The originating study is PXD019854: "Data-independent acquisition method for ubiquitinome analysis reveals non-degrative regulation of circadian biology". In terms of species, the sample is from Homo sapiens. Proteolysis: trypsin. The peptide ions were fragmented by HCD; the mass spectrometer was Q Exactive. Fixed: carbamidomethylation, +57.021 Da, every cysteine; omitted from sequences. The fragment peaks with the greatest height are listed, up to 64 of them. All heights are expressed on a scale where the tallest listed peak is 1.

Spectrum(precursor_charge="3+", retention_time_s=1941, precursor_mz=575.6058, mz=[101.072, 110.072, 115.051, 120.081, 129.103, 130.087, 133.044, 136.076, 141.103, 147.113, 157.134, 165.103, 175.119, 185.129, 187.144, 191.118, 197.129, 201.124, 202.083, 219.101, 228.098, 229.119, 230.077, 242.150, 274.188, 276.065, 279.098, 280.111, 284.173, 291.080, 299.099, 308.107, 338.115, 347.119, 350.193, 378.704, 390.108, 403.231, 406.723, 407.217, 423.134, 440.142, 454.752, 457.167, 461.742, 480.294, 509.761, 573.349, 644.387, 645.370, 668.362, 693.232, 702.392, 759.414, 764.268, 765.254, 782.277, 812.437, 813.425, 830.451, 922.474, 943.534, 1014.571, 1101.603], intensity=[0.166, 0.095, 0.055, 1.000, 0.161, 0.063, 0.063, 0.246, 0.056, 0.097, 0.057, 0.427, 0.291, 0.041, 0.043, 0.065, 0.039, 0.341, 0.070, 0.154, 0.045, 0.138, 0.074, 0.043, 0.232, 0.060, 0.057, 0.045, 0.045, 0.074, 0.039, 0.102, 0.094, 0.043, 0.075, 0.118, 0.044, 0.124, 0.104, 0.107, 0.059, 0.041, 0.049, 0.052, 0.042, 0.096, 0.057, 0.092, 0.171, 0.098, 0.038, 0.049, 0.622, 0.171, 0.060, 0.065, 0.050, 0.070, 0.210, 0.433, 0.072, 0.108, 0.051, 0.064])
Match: FCDNSSAIQGK[GG]EVR
Assignment confidence: 99%
Formula: C70H113N23O26S | Theoretical neutral mass: 1723.7948 Da | Mass error: +0.5 ppm | Bond coverage: 11 of 13 | Protein: Phosphoribosylformylglycinamidine synthase (PFAS, O15067) | Protein positions: 269-282 | Precursor neutral mass: 1723.796 Da
What each peak is: 175.119 (y1) | 274.188 (y2) | 403.231 (y3) | 645.370 (y4) | 702.392 (y5) | 830.451 (y6) | 943.534 (y7) | 1014.571 (y8) | 1101.603 (y9) | 308.107 (b2) | 423.134 (b3) | 782.277 (b7) | 812.437 (y6-H2O) | 813.425 (y6-NH3) | 406.723 (y6-H2O^2) | 407.217 (y6-NH3^2) | 693.232 (b6-H2O) | 764.268 (b7-H2O) | 765.254 (b7-NH3) | 280.111 (a2) | 157.134 (internal AI-CO) | 185.129 (internal AI) | 201.124 (internal EV-CO) | 202.083 (internal NS) | 229.119 (internal EV) | 230.077 (internal DN) | 242.150 (internal IQ) | 276.065 (internal CD) | 390.108 (internal CDN) | 101.072 (Q immonium) | 120.081 (F immonium) | 133.044 (C(cam) immonium)